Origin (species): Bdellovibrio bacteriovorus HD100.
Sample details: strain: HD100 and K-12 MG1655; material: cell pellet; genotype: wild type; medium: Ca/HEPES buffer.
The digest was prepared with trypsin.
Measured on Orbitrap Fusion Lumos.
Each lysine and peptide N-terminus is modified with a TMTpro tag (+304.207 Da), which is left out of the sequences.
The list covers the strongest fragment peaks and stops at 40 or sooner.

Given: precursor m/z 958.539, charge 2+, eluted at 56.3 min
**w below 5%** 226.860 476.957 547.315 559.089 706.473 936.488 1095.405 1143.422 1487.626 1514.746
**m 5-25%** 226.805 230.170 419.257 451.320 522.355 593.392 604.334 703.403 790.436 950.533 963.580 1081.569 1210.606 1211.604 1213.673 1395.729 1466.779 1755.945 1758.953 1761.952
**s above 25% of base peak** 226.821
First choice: NQGVSYQEIAAK
Estimated confidence: secure
Modified residues: only the fixed ones; Formula: C72[13C]14H140N18[15N]4O26; Intensity explained: 37%; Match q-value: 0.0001; Protein match: Imidazolonepropionase (hutI, Q6MJP9); Stretches of unproven order: none
Identified fragments:
419.257 b(1)
451.320 y(1)
522.355 y(2)
547.315 b(2)
593.392 y(3)
604.334 b(3)
703.403 b(4)
706.473 y(4)
790.436 b(5)
963.580 y(6)
1081.569 b(7)
1210.606 b(8)
1211.604 b(8) 13C
1213.673 y(8)